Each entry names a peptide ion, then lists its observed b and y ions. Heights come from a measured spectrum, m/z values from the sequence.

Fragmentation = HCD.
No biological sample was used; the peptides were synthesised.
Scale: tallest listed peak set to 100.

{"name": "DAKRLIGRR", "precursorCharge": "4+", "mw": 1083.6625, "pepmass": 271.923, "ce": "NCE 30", "mz": [166.1137,175.1190,187.0713,194.6244,251.1664,257.5085,300.2068,307.7085,323.8858,331.2201,385.7590,388.2415,449.8065,501.3256,614.4097], "intensity": [1,48,2,8,18,31,100,39,60,1,1,8,5,4,2], "annotation": ["y2++","y1+","b2+","y3++","y4++","y6+++","y7+++","y5++","y8+++","y2+","y6++","y3+","y7++","y4+","y5+"]}

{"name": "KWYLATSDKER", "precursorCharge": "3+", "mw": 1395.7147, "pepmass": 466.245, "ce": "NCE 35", "mz": [158.0944,175.1190,216.6319,274.1454,304.1616,315.1815,317.6614,368.1852,403.7038,432.2565,460.2458,478.2449,541.7775,547.2834,591.3289,634.3155,634.8171,662.3661,735.3632,806.4003,919.4843,1082.5476], "intensity": [3,45,8,11,26,6,26,24,18,76,22,23,16,44,28,86,15,15,74,100,54,16], "annotation": ["b2++","y1+","y3++","y4++","y2+","b2+","y5++","y6++","y7++","y3+","y8++","b3+","y9++","y4+","b4+","y5+","y10++","b5+","y6+","y7+","y8+","y9+"]}

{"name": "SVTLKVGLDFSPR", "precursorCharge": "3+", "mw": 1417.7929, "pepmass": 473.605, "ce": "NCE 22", "mz": [187.1077,272.1717,288.1554,359.2037,506.2722,509.7876,566.3297,616.8535,621.2991,666.3877,791.4046,890.4730], "intensity": [14,1,2,2,4,9,9,100,3,1,4,4], "annotation": ["b2+","y2+","b3+","y3+","y4+","y9++","y10++","y11++","y5+","y12++","y7+","y8+"]}

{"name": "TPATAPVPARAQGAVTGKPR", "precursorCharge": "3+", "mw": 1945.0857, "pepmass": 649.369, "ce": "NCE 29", "mz": [199.1077,270.1448,371.1925,442.2296,654.8784,704.4126,752.9390,788.4575,838.9814,874.4999,923.0263], "intensity": [6,8,7,11,9,2,100,26,21,17,1], "annotation": ["b2+","b3+","b4+","b5+","y13++","y14++","y15++","y16++","y17++","y18++","y19++"]}

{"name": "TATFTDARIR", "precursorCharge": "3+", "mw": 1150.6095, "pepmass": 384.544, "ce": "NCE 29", "mz": [173.0921,175.1190,258.1743,288.2030,315.6877,366.2116,439.7458,490.2696,515.3412,525.7881,630.3682,731.4158,878.4843], "intensity": [21,14,72,3,3,17,34,100,5,27,4,6,1], "annotation": ["b2+","y1+","y4++","y2+","y5++","y6++","y7++","y8++","y4+","y9++","y5+","y6+","y7+"]}

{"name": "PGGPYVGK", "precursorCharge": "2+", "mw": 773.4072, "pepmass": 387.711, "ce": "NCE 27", "mz": [147.1128,155.0815,204.1343,212.1030,282.1630,303.2027,309.1557,466.2660,472.2191,563.3188,571.2875,620.3402,628.3090,677.3617], "intensity": [11,14,31,11,1,13,2,3,25,11,8,24,2,100], "annotation": ["y1+","b2+","y2+","b3+","y5++","y3+","b4+","y4+","b5+","y5+","b6+","y6+","b7+","y7+"]}

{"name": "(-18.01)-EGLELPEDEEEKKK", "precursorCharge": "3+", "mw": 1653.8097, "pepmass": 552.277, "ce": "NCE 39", "mz": [147.1128,169.0608,275.2078,282.1448,395.7189,403.3027,411.1874,453.2324,517.7537,532.3453,566.2800,622.8221,661.3879,790.4305,905.4575,1034.5000,1131.5529], "intensity": [17,7,16,26,1,13,22,3,6,8,100,8,7,10,36,29,12], "annotation": ["y1+","b2+","y2+","b3+","y6++","y3+","b4+","y7++","y8++","y4+","y9++","y10++","y5+","y6+","y7+","y8+","y9+"]}

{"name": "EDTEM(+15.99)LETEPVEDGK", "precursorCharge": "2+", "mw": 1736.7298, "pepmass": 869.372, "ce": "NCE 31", "mz": [147.1128,204.1343,245.0768,319.1612,346.1245,448.2038,475.1671,547.2722,622.2025,644.3250,735.2866,773.3676,874.4153,1003.4578,1116.5419,1263.5773], "intensity": [2,18,11,25,13,26,8,7,9,100,3,11,42,41,30,10], "annotation": ["y1+","y2+","b2+","y3+","b3+","y4+","b4+","y5+","b5+","y6+","b6+","y7+","y8+","y9+","y10+","y11+"]}

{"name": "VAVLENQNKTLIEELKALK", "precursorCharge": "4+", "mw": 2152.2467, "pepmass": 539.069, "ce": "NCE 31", "mz": [147.1128,171.1128,260.1969,270.1812,331.2340,415.7527,459.3289,472.2948,512.3079,528.8368,572.4130,579.3607,591.0035,628.6982,661.7210,662.3852,685.4000,700.4296,821.4803,830.4982,886.0016,942.5436,943.5823,1056.6664,1157.7140], "intensity": [25,100,6,18,11,7,13,17,4,10,8,23,13,69,30,42,28,10,34,63,71,41,59,13,8], "annotation": ["y1+","b2+","y2+","b3+","y3+","y7++","y4+","y8++","b5+","y9++","y5+","y10++","y15+++","y16+++","y17+++","b12++","y18+++","y12++","y14++","y7+","y15++","y16++","y8+","y9+","y10+"]}

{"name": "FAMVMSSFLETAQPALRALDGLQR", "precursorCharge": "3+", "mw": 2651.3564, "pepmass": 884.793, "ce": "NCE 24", "mz": [219.1128,350.1533,449.2217,473.2831,580.2622,605.3568,669.3860,704.9046,755.4285,772.4312,819.9497,876.4918,950.0260,993.5420,1037.0580,1102.5782,1152.1124,1217.6327], "intensity": [20,33,20,20,7,20,13,13,20,7,40,60,27,33,80,100,33,13], "annotation": ["b2+","b3+","b4+","y4+","b5+","y11++","y12++","y13++","y14++","y7+","y15++","y16++","y17++","y18++","y19++","y20++","y21++","y22++"]}

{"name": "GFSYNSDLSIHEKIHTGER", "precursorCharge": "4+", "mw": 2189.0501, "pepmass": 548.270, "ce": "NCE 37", "mz": [175.1190,181.0951,205.0972,292.1292,300.1484,361.1830,369.5282,407.2229,436.2336,462.2307,485.2592,531.2632,541.2812,553.7887,599.2896,610.3307,653.8467,710.3888,712.3737,767.9023,811.4183,840.4686,868.4398,969.5112,1106.5702,1219.6542,1306.6863,1898.9355], "intensity": [67,8,62,18,10,25,10,15,12,58,12,8,12,100,75,25,62,48,45,43,48,58,48,75,60,12,12,10], "annotation": ["y1+","y3++","b2+","b3+","y5++","y3+","y9+++","y10+++","y11+++","y4+","y8++","b14+++","y14+++","y9++","y5+","y10++","y11++","y12++","y6+","y13++","y14++","y7+","y15++","y8+","y9+","y10+","y11+","y16+"]}

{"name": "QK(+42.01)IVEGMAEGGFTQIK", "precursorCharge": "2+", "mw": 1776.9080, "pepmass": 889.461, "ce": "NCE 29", "mz": [147.1128,260.1969,299.1714,388.2554,412.2554,489.3031,511.3239,636.3715,693.3930,750.4145,879.4570,950.4942,1081.5347,1138.5562,1267.5988,1366.6671,1479.7512], "intensity": [13,7,66,6,37,18,11,4,5,47,25,40,18,100,64,65,42], "annotation": ["y1+","y2+","b2+","y3+","b3+","y4+","b4+","y5+","y6+","y7+","y8+","y9+","y10+","y11+","y12+","y13+","y14+"]}

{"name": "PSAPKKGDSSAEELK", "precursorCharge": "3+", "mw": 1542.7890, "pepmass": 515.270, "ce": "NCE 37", "mz": [147.1128,185.0921,256.1292,260.1969,389.2395,391.2138,481.2769,518.2820,532.2669,578.2856,589.3192,609.3719,642.8069,676.3512,699.3490,763.3832,878.4102,935.4316,1063.5266], "intensity": [88,24,35,66,12,11,12,14,13,20,25,12,26,36,16,56,14,100,26], "annotation": ["y1+","b2+","b3+","y2+","y3+","b8++","b5+","y4+","y10++","b12++","y5+","b6+","b13++","y6+","b14++","y7+","y8+","y9+","y10+"]}